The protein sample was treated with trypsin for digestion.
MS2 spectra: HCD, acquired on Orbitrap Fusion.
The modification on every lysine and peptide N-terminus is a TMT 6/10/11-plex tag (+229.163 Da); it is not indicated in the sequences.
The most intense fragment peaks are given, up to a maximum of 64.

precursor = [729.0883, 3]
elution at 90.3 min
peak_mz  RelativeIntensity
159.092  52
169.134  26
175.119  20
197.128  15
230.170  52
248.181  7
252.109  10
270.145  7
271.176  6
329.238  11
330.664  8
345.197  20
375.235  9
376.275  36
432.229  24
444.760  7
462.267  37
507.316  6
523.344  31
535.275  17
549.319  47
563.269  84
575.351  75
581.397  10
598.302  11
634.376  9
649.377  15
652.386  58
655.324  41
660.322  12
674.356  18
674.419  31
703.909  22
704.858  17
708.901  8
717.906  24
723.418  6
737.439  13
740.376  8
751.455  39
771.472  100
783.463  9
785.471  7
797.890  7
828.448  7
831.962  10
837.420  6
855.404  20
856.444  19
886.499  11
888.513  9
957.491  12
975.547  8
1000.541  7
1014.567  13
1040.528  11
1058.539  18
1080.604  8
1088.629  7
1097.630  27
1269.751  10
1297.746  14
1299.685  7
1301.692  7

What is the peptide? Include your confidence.
VIRPTWDLSHVEFK 99%

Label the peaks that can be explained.
652.386 → y3
230.170 → cleaved tag
159.092 → Imm-W
549.319 → b7++
751.455 → y4
376.275 → y1
523.344 → y2
1097.630 → b7
717.906 → b10++
649.377 → b9++
1297.746 → b9
329.238 → b1
831.962 → b12++
581.397 → b3-NH3
1269.751 → a9
888.513 → y5
634.376 → y3-H2O
708.901 → b10-H2O++
1080.604 → b7-NH3
975.547 → y6
444.760 → y5++
1088.629 → y7
723.418 → precursor-NH3+++